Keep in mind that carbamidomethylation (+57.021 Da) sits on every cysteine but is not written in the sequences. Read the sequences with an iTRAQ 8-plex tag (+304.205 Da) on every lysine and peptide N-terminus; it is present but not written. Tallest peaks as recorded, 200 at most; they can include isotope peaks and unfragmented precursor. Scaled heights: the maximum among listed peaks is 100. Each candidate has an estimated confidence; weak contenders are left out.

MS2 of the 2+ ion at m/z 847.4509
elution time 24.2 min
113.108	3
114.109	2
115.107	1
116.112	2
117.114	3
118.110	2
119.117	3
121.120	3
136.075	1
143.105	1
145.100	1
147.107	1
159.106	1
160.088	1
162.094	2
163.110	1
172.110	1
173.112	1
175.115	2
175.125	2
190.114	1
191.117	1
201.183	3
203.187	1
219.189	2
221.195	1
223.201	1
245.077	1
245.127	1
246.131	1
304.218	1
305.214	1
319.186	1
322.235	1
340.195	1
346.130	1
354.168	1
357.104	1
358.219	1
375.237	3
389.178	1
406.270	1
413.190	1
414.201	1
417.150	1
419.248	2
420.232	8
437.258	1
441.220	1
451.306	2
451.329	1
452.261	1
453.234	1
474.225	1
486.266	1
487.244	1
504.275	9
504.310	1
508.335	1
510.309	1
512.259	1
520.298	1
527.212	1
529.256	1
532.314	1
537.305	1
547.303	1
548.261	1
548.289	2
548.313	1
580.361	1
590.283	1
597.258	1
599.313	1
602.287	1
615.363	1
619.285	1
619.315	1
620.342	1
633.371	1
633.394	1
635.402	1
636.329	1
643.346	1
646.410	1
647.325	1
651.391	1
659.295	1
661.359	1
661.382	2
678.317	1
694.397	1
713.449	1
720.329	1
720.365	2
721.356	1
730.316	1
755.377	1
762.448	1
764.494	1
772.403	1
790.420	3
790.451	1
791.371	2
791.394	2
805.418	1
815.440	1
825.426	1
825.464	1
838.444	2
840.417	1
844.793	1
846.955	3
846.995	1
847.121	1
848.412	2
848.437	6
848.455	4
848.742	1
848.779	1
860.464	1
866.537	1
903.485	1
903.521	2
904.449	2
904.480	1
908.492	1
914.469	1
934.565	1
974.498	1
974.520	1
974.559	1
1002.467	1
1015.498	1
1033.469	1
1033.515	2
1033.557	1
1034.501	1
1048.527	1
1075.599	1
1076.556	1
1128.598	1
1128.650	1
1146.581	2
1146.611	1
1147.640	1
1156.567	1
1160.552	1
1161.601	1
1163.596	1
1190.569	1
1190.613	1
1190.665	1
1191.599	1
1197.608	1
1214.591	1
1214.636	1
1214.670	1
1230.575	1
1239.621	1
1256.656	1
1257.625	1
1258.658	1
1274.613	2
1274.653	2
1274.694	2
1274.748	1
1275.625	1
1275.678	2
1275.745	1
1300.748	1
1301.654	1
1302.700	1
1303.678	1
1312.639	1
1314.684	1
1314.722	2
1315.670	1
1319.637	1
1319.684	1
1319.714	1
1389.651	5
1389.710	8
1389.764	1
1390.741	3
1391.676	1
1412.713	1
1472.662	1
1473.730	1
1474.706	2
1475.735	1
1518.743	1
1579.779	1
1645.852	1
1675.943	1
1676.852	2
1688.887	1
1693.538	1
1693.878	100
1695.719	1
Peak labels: 375.24 -> y3 +LSR; 504.28 -> y4 +E; 619.32 -> y5 +D; 720.37 -> y6 +T; 791.39 -> y7 +A; 904.48 -> y8 +L; 1033.52 -> y9 +E; 1146.58 -> y10 +L; 1274.65 -> y11 +Q; 420.23 -> b1 +D; 548.29 -> b2 +Q; 661.38 -> b3 +L; 790.42 -> b4 +E; 903.52 -> b5 +L; 974.56 -> b6 +A; 1075.60 -> b7 +T; 1190.61 -> b8 +D; 1319.68 -> b9 +E; 245.13 -> y2-NH3; 486.27 -> y4-H2O; 487.24 -> y4-NH3; 602.29 -> y5-NH3; 1015.50 -> y9-H2O; 1128.60 -> y10-H2O; 1256.66 -> y11-H2O; 1257.63 -> y11-NH3; 772.40 -> b4-H2O; 1301.65 -> b9-H2O; 520.30 -> a2; 633.39 -> a3; 838.44 -> p-H2O²⁺; 1693.88 -> p; 305.21 -> whole tag; 113.11 -> tag reporter; 114.11 -> tag reporter; 115.11 -> tag reporter; 116.11 -> tag reporter; 117.11 -> tag reporter; 118.11 -> tag reporter; 119.12 -> tag reporter; 121.12 -> tag reporter
Plausible peptides:
* DQLELATDELSR	0.99
Modifications: only the fixed ones
Molecular formula: C64[13C]7H120N19[15N]O27
Calculated monoisotopic mass: 1692.8837 Da
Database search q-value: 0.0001
Protein's organism: Arachis hypogaea
Observed mass: 1692.887 Da

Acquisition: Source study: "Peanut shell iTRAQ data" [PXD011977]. Organism(s): Arachis hypogaea. Sample conditions: run type: fraction series; material: shell; extract: high-pH reversed-phase peptide fraction; itraq channels: mixed treatment conditions. The proteins were cleaved with trypsin. Note that the instrument was TripleTOF 5600.